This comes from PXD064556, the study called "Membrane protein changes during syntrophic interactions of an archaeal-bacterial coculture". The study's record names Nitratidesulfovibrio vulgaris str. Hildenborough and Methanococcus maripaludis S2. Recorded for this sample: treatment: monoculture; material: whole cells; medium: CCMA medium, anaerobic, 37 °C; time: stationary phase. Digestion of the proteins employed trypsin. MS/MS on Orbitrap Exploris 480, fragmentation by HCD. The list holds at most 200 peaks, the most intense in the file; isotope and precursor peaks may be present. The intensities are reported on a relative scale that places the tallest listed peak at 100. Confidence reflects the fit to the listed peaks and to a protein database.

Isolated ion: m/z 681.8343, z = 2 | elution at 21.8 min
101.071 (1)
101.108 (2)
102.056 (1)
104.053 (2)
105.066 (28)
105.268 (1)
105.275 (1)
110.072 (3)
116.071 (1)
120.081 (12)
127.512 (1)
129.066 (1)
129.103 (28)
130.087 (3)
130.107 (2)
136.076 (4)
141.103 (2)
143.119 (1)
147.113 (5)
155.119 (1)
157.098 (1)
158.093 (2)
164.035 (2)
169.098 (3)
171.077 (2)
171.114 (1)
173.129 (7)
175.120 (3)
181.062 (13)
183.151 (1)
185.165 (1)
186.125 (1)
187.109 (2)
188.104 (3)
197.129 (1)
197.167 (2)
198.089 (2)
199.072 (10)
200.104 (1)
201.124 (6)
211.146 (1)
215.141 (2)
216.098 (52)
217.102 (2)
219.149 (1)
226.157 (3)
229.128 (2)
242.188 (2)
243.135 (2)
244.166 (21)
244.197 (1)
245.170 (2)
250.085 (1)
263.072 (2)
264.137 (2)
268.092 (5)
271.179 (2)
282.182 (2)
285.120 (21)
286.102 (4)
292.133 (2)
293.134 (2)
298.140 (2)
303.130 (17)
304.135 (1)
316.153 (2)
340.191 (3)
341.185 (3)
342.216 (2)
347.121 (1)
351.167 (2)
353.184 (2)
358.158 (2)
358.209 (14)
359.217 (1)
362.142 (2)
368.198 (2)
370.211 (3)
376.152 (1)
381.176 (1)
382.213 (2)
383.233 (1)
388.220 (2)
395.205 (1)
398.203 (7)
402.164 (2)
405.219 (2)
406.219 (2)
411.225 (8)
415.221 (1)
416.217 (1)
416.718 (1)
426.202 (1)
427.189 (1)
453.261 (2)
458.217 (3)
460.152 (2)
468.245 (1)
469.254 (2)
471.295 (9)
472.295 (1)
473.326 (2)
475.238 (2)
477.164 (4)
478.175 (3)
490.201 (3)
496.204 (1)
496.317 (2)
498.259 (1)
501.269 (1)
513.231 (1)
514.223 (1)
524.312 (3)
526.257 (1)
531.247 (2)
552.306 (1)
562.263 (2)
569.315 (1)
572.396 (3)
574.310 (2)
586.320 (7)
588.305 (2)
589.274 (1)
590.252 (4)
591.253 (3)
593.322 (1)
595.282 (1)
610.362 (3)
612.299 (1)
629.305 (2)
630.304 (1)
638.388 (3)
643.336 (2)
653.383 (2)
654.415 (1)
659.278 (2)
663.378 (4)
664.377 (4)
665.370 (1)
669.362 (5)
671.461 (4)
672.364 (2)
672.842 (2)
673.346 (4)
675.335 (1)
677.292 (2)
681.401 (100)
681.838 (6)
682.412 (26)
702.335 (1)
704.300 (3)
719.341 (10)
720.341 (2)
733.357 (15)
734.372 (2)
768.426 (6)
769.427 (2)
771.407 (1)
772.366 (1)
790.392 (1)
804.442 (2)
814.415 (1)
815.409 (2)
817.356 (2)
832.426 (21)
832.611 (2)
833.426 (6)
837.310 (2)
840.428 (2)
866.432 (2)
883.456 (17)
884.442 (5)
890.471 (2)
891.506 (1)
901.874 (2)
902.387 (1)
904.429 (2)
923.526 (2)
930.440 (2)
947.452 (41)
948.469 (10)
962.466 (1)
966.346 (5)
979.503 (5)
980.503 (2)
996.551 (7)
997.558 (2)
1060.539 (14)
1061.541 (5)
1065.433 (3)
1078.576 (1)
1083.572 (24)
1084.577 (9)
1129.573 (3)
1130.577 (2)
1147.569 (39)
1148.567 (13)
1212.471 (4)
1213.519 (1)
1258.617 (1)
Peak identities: 147.113 y1+, 244.166 y2+, 358.209 y3+, 471.295 y4+, 586.320 y5+, 733.357 y6+, 832.426 y7+, 416.718 y7++, 947.452 y8+, 1060.539 y9+, 1147.569 y10+, 216.098 b2+, 303.130 b3+, 416.217 b4+, 531.247 b5+, 129.103 y1-H2O+, 130.087 y1-NH3+, 226.157 y2-H2O+, 341.185 y3-NH3+, 669.362 y6-CH4SO+, 768.426 y7-CH4SO+, 814.415 y7-H2O+, 883.456 y8-CH4SO+, 1083.572 y10-CH4SO+, 198.089 b2-H2O+, 199.072 b2-NH3+, 285.120 b3-H2O+, 286.102 b3-NH3+, 398.203 b4-H2O+, 513.231 b5-H2O+, 612.299 b6-H2O+, 188.104 a2+, 388.220 a4+, 681.838 p++, 173.129 int SI-CO, 201.124 int SI, 263.072 int M[+15.9949]D, 298.140 int SID-H2O, 316.153 int SID, 376.152 int M[+15.9949]DL, 415.221 int SIDV, 477.164 int DVM[+15.9949]D, 490.201 int M[+15.9949]DLN, 101.071 Q immonium, 101.108 K immonium, 104.053 M immonium, 130.107 y1-H2O+ iso1, 217.102 b2+ iso1, 245.170 y2+ iso1, 304.135 b3+ iso1, 472.295 y4+ iso1, 769.427 y7-CH4SO+ iso1, 833.426 y7+ iso1, 1061.541 y9+ iso1, 1084.577 y10-CH4SO+ iso1, 1148.567 y10+ iso1
Ranking:
1. SQSIDVM[+15.9949]DLNPK - very strong, 99%
Mods: oxidation on M7
Error: +3.2 ppm
Intensity explained: 50%
Cleavages seen: 10 of 11
Protein: Conserved hypothetical archaeal protein (MMP1223, Q6LXX3)
Position in protein: 22-33